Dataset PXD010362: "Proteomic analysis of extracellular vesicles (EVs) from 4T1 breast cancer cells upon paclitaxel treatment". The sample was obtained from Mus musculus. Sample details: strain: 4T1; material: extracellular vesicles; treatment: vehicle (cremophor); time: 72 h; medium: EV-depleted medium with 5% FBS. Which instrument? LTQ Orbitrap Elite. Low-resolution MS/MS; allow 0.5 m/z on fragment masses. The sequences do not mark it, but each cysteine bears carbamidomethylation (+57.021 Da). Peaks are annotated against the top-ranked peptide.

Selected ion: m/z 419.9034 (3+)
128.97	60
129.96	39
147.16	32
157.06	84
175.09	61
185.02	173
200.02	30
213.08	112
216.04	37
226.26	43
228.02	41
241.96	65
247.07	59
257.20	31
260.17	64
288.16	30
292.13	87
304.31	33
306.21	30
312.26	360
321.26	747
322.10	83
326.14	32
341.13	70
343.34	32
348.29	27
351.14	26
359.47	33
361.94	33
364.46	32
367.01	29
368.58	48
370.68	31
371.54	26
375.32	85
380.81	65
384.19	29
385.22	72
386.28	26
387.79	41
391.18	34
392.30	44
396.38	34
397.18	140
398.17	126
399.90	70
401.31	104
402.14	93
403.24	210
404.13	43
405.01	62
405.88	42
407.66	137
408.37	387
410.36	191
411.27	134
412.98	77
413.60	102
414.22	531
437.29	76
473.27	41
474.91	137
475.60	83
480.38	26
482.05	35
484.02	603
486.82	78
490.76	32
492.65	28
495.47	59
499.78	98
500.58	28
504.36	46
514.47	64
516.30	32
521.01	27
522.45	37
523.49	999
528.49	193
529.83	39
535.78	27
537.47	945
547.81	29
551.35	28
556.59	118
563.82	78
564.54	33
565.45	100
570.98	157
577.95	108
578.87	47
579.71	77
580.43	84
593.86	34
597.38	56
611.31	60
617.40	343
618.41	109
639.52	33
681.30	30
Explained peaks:
y1-H2O: 157.06
y1: 175.09
a2: 185.02
b2: 213.08
y2: 288.16
y3: 401.31
precursor-H2O+++: 414.22
y9++: 523.49
y10-H2O++: 570.98
Candidate: [Acetyl]-GLGTRDNTLIR
Confidence: 0.75
Other contenders: none of these - 0.25
Measured neutral mass: 1256.688 Da